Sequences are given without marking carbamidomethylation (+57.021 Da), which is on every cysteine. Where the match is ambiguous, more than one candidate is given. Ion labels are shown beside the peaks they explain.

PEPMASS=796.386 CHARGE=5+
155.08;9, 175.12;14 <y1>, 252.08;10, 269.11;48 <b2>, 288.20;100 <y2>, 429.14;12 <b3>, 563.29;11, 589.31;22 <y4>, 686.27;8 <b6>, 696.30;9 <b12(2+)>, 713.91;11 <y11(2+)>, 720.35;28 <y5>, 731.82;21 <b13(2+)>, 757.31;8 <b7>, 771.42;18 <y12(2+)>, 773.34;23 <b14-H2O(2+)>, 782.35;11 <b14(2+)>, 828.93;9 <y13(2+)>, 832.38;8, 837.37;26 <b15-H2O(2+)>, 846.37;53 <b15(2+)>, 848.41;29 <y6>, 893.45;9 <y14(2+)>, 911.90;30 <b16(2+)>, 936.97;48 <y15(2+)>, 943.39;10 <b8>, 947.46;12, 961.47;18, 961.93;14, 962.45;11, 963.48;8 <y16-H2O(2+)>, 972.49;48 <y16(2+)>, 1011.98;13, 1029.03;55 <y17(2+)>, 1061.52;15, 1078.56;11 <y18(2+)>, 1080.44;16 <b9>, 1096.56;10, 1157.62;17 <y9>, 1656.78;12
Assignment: MHCSGLAWHPDVATQMVLASEDDRLPVIQMWDLR (99%)
Mods: only the fixed ones | Elemental formula: C173H269N49O51S4 | Monoisotopic mass: 3976.8845 Da | Share of listed intensity explained: 83% | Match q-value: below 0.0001 | From protein: Protein transport protein Sec31A (SEC31A, O94979) | Taxon: Homo sapiens | Measured neutral mass: 3976.894 Da | Residues whose order the peaks leave open: M1-H2, S4-L6, P10-V12, R24-L25, P26-I28, W31-D32

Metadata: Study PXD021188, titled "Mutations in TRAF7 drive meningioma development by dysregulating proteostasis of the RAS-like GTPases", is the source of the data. Taxonomy: Homo sapiens. Tryptic digests of meningeal cells; about 3 µg peptides on an Ultimate 3000 RSLCnano with in-house C18 column and 140 min gradient, coupled to a Q Exactive HF; data-dependent top-16 acquisition, positive mode, HCD. Conditions of this sample: material: primary meningeal cells; extract: tryptic digest, total proteome. Digestion of the proteins employed trypsin. Acquisition was done on Q Exactive HF.